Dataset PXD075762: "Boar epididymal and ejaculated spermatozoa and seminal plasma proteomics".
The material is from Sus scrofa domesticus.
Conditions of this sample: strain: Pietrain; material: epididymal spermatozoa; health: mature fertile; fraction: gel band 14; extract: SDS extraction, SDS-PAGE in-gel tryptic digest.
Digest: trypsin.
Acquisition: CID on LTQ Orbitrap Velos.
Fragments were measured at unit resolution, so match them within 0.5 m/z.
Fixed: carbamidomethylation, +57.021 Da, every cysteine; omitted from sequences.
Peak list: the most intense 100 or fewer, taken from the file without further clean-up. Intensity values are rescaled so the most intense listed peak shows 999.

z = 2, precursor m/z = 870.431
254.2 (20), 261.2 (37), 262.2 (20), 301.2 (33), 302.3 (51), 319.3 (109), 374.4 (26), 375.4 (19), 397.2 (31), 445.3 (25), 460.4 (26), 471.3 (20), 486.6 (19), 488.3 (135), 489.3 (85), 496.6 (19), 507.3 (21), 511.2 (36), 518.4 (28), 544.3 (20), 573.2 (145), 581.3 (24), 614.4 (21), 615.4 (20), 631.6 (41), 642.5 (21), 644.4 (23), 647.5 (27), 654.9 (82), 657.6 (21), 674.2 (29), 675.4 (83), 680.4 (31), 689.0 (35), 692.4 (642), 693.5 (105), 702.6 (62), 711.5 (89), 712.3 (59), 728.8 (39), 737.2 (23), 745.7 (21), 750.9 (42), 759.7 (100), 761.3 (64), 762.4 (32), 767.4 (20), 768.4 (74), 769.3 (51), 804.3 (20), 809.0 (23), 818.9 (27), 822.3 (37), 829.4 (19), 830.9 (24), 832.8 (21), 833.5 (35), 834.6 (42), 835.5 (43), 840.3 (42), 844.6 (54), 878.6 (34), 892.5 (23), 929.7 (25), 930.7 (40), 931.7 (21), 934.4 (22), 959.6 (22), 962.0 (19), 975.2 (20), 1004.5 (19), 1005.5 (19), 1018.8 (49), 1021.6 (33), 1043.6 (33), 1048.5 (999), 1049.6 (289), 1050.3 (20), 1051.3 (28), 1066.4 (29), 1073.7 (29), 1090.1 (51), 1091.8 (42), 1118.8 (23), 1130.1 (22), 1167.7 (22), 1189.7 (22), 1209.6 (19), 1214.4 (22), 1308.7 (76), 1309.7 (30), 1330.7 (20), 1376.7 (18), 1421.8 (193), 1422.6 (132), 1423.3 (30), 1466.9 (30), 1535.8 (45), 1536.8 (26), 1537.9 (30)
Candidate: RPGVYTSTWPYLNW
Confidence in the match: 99%
PTMs: none
Molecular formula: C84H114N20O21
Monoisotopic mass: 1738.8467 Da
Share of listed intensity explained: 56%
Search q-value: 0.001
Cleavage: one end was not made by the enzyme
Order not shown by the fragments: R1-P2, G3-V4, Y5-S7, P10-Y11
Ion assignments: y2 (319.3) | y5 (692.4) | y6 (878.6) | y10 (1330.7) | b2 (254.2) | b7 (761.3) | b9 (1048.5) | b11 (1308.7) | b11 2+ (654.9) | b12 (1421.8) | b12 2+ (711.5) | b13 (1535.8) | y2-H2O (301.2) | y5-NH3 (675.4) | b5 or b10 2+ (573.2) | y5 iso1 (693.5) | b7 iso1 (762.4) | b9 iso1 (1049.6) | b11 iso1 (1309.7) | b12 iso1 (1422.6) | b13 iso1 (1536.8)